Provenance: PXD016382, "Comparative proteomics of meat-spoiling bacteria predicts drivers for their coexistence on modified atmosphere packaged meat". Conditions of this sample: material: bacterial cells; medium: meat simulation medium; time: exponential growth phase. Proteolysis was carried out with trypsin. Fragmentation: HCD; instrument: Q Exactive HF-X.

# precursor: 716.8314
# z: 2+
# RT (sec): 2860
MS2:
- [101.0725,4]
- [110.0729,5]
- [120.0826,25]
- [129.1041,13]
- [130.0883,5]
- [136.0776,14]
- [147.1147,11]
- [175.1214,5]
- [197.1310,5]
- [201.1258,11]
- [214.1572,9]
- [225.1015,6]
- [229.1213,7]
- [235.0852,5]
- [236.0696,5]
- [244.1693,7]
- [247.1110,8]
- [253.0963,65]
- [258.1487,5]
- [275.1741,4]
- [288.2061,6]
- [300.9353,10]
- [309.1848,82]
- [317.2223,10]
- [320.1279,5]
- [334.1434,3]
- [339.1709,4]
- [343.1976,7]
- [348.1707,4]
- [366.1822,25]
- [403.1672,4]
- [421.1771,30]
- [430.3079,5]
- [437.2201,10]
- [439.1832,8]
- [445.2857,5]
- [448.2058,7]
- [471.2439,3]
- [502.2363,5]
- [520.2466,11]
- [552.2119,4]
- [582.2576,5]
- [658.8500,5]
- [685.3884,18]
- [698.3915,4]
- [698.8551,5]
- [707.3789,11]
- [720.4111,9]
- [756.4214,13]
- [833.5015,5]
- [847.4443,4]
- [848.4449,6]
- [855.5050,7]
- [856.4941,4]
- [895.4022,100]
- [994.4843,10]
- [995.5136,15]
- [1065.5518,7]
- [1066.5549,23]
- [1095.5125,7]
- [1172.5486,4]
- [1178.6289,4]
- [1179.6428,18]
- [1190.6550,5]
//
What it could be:
1. SSYTVPFVC(+57.02)GC(+57.02)R: 0.90
Formula: C61H93N17O19S2; Precursor error: +14.5 ppm; Bond coverage: 5 of 11; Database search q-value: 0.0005; Source protein: Pyridoxal 5'-phosphate synthase subunit PdxS (pdxS, A0AAW9K287); Protein's organism: Carnobacterium maltaromaticum; Order not shown by the fragments: S1-Y3, P6-V8, C9-C11
Peak annotations:
ion	m/z
y7	895.4022
b4-H2O	421.1771
imm. F	120.0826
imm. Y	136.0776
b5-H2O	520.2466
y8	994.4843
b4	439.1832
y7^2+	448.2058
y9	1095.5125
b3-H2O	320.1279
y1	175.1214
y4	552.2119
Probably co-isolated: DHLAFC(+57.02)QEIGLK, 2+, precursor 715.87. Ions: y1 147.1147, b2 253.0963, y3 317.2223, b3 366.1822, y4 430.3079, b4 437.2201, y7 847.4443, y9 1065.5518